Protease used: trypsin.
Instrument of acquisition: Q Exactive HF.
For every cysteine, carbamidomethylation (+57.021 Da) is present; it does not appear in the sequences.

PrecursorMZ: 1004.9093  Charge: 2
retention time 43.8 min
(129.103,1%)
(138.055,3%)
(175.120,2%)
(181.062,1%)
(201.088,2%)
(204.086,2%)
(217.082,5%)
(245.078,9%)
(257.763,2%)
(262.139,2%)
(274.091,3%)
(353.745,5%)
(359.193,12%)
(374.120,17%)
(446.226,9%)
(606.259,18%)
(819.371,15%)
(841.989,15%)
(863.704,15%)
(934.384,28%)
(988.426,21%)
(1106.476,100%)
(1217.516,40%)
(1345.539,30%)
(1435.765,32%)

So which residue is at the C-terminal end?
Lysine, i.e. K.

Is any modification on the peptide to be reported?
No reportable modification.

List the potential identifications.
DEEASDQQTADNVCSPDK (confidence 0.99)

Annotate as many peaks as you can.
- 129.103: y1-H2O
- 201.088: int(EA)
- 217.082: a2
- 245.078: b2
- 262.139: y2
- 359.193: y3
- 374.120: b3
- 446.226: y4
- 606.259: y5
- 819.371: y7
- 934.384: y8
- 1106.476: y10
- 1217.516: y11-NH3

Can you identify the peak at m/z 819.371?
At m/z 819.371 the ion is y7, which denotes the last 7 residues (NVCSPDK), charge 1+.

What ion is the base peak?
Peak m/z 1106.476 -> y10: the last 10 residues (TADNVCSPDK), charge 1+.

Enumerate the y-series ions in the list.
y2, y3, y4, y5, y7, y8 and y10.